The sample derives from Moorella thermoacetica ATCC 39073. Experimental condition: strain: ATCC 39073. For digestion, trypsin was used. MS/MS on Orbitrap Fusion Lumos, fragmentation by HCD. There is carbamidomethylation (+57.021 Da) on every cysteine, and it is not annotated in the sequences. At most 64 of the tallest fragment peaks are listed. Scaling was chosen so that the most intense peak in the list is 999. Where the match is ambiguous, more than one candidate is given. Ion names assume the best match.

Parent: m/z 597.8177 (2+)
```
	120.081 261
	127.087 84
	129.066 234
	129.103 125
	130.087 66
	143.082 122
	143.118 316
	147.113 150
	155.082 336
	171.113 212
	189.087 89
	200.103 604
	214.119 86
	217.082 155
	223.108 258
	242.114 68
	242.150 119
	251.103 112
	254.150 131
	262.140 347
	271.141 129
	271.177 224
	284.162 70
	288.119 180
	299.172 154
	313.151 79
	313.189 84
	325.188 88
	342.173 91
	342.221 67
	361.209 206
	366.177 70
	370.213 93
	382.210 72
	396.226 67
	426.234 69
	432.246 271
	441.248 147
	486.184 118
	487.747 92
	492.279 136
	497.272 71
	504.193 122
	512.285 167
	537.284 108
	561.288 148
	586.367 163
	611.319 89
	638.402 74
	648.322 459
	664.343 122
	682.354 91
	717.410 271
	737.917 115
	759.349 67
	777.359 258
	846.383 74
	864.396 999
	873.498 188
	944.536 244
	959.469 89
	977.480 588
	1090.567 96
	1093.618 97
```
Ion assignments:
* 586.367 = y(5)
* 717.410 = y(6) +M
* 873.498 = y(8) +GV
* 944.536 = y(9) +A
* 251.103 = b(2) +SY
* 1090.567 = y(10)-NH3
* 223.108 = a(2)
Top hit: SYAGVMGLLQR (moderate, 70%); another sequence or form (very weak, 30%)